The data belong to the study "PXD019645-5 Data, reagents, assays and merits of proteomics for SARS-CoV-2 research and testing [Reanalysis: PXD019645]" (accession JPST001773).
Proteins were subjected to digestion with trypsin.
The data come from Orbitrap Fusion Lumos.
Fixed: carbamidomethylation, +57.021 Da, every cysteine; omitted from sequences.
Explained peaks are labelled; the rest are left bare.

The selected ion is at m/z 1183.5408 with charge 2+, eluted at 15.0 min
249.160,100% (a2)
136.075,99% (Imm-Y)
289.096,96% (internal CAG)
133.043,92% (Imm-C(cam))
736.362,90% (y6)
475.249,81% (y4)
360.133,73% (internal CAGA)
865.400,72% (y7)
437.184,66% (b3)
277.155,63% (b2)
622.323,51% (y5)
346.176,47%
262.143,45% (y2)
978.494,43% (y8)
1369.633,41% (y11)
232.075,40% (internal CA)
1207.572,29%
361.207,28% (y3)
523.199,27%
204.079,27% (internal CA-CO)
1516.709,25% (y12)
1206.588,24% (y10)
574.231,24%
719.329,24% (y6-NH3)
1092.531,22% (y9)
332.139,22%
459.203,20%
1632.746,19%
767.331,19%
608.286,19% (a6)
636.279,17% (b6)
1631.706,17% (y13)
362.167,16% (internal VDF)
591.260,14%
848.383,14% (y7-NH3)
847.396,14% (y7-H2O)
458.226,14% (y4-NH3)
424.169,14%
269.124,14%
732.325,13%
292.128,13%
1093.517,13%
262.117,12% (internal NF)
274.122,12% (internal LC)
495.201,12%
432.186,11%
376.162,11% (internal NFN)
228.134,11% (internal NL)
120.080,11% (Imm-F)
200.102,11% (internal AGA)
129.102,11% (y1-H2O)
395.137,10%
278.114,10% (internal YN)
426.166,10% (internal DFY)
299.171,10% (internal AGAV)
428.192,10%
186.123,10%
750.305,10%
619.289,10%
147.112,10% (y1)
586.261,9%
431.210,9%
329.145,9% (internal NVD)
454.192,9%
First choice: YLCAGAVDFYNNLENFNVDK
Assignment confidence: confident
Mods: only the fixed ones; Share of listed intensity explained: 79%; Bonds covered: 16 of 19; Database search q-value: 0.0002; Observed mass: 2365.067 Da; Order not shown by the fragments: Y1-L2, A4-A6